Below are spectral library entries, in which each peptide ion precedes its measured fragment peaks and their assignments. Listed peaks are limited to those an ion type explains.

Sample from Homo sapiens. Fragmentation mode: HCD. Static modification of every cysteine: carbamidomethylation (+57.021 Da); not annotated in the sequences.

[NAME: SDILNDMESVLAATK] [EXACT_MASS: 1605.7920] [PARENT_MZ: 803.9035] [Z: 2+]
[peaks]
102.0555:297 (immonium E); 104.0535:282 (immonium M); 129.1028:344 (y1-H2O); 130.0869:260 (y1-NH3); 147.1134:520 (y1); 203.0668:235 (b2); 248.1609:212 (y2); 288.1565:136 (a3);
316.1507:999 (b3); 319.1981:237 (y3); 341.2188:117 (ILN internal); 343.1615:238 (LND internal); 390.2356:242 (y4); 429.2339:144 (b4); 503.3203:205 (y5); 689.4164:139 (y7);
818.4643:267 (y8); 949.5010:139 (y9); 1064.5342:274 (y10); 1178.5715:597 (y11); 1291.6531:151 (y12)
Chance of being right: 99%

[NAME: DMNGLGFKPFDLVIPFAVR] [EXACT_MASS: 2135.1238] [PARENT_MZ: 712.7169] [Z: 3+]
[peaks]
171.1133:22 (GL internal); 172.0719:24 (NG internal); 175.1194:105 (y1); 217.1342:76 (PF-CO internal); 219.0805:126 (a2); 228.1353:28 (GLG internal); 245.1294:71 (PF internal); 247.0749:52 (b2);
257.1618:28 (y2-NH3); 276.1705:24 (FK internal); 285.1570:35 (NGL internal); 295.1775:160 (y5^2+); 316.1665:76 (PFA internal); 328.1956:19 (y3-NH3); 333.1913:22 (GFK internal); 345.2251:51 (y3);
360.1564:100 (PFD internal); 415.2346:26 (PFAV internal); 418.1411:75 (b4); 473.2412:59 (PFDL internal); 488.2525:30 (KPFD internal); 492.2941:114 (y4); 514.2010:20 (b5-NH3); 572.3168:103 (y5-NH3);
589.3472:999 (y5); 685.4025:25 (y6-NH3); 701.4166:33 (y12^2+); 702.4311:320 (y6); 718.2960:22 (b7-NH3); 735.3204:21 (b7); 801.4999:128 (y7); 863.4222:22 (b8);
914.5873:78 (y8); 945.5432:20 (y17^2+); 1029.6180:38 (y9); 1222.5565:80 (b11); 1273.7339:240 (y11); 1335.6354:44 (b12); 1434.7129:23 (b13)
Chance of being right: 99%

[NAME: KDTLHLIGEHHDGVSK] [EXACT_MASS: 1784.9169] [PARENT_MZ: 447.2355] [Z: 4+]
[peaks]
110.0718:999 (immonium H); 129.1027:580 (y1-H2O); 130.0867:223 (y1-NH3); 143.1183:261 (IG-CO internal); 147.1131:270 (y1); 171.1132:118 (IG internal); 173.0925:150 (b3^2+); 216.1346:131 (a2);
226.1191:98 (b2-H2O); 234.1453:282 (y2); 251.1510:161 (LH internal); 289.6509:228 (b5-NH3^2+); 298.1645:165 (b5^2+); 321.6646:422 (y6^2+); 346.1929:102 (b6-NH3^2+); 390.1934:196 (y7^2+);
390.2365:159 (y4); 442.9805:532 (parent-NH3^4+); 443.2312:642 (parent-NH3^4+ isotope); 458.2645:119 (b4); 467.2254:135 (DTLH internal); 483.2262:394 (y9^2+); 505.2632:237 (y5); 539.7686:538 (y10^2+);
553.2834:395 (y15^3+); 578.2949:226 (b5-NH3); 595.3220:324 (b5); 596.3149:334 (y11^2+); 642.3226:240 (y6); 664.8375:103 (y12^2+); 965.4457:99 (y9)
Chance of being right: 99%

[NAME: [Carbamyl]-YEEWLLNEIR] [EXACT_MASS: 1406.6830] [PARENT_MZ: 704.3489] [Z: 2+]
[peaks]
102.0549:265 (immonium E); 136.0753:861 (immonium Y); 159.0911:389 (immonium W); 175.1185:353 (y1); 179.0810:942 (a1); 207.0758:810 (b1); 241.0804:124 (EE-H2O internal); 244.0917:69 (NE internal);
259.0915:365 (EE internal); 288.2022:430 (y2); 336.1180:480 (b2); 357.1750:92 (LNE internal); 417.2427:134 (y3); 445.1707:58 (EEW internal); 465.1606:667 (b3); 514.2623:96 (y4-NH3);
531.2880:660 (y4); 623.2433:65 (a4); 627.3392:63 (y5-NH3); 644.3710:999 (y5); 651.2375:205 (b4); 740.4265:66 (y6-NH3); 757.4556:960 (y6); 943.5330:789 (y7);
1055.5480:58 (y8-NH3); 1072.5750:500 (y8); 1183.5970:68 (y9-H2O); 1201.6187:285 (y9)
Chance of being right: 99%